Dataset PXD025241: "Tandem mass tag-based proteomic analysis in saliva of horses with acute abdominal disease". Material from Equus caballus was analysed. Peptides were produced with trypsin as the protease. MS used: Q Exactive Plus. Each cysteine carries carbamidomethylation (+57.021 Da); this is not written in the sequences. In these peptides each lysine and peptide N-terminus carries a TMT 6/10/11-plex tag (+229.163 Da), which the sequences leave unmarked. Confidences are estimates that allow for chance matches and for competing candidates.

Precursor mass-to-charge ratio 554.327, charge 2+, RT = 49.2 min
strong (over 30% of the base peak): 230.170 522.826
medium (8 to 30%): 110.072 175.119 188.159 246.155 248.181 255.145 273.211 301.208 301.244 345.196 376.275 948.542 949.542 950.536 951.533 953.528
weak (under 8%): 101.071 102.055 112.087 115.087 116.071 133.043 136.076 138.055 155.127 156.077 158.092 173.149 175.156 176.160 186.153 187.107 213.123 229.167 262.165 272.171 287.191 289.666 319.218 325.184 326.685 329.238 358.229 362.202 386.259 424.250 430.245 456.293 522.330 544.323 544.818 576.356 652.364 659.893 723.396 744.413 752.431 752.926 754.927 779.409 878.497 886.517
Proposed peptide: VGHEALPR
Match probability: 99%
Elemental formula: C46[13C]4H83N14[15N]O13; Monoisotopic mass: 1106.6399 Da; Matched intensity: 38%; Cleavages seen: 6 of 7; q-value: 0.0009; Measured neutral mass: 1106.639 Da
What each peak is: immonium E (102.055) | immonium H (110.072) | immonium R-NH3 (112.087) | y1-NH3 (158.092) | y1 (175.119) | whole tag (230.170) | y2-NH3 (255.145) | y2 (272.171) | a1 (301.244) | b4 2+ (326.685) | b1 (329.238) | b5 2+ (362.202) | b2 (386.259) | y4 (456.293) | b4 (652.364) | b5 (723.396) | y7 (779.409)